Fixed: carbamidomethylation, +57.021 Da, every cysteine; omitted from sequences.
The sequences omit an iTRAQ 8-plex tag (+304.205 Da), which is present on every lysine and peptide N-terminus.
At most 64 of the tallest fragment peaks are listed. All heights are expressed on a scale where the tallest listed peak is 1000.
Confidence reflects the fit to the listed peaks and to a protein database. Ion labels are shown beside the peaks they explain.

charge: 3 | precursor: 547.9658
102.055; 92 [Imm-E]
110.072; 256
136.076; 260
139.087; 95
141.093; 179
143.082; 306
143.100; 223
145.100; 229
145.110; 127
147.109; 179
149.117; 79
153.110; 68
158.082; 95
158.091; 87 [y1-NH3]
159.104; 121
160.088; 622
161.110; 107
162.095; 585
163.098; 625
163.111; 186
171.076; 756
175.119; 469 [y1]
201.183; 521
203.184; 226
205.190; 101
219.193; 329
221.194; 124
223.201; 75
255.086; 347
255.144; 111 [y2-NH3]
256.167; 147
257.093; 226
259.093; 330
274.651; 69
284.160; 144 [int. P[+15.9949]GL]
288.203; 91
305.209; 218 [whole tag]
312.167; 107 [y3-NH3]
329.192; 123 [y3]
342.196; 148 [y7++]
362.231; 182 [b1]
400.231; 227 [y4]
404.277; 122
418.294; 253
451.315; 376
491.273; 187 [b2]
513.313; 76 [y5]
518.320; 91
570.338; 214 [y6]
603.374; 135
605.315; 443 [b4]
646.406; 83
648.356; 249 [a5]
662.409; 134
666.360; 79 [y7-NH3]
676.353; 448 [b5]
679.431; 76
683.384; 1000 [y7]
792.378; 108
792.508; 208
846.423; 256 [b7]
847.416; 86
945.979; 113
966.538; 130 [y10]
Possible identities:
1. GEGGAP[+15.9949]GLP[+15.9949]GIAGPR [0.75]
Measured neutral mass: 1640.876 Da

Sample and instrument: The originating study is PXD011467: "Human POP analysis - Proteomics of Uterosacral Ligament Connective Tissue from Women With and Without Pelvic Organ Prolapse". Taxon: Homo sapiens. Tissue ground in liquid nitrogen, extracted in SDS/DTT/Tris buffer at 95 °C with sonication, tryptic digestion, iTRAQ labelling, LC-MS/MS on a Q Exactive. Recorded for this sample: material: uterosacral ligament connective tissue. Protein digestion was performed with trypsin. The instrument in this experiment was Q Exactive.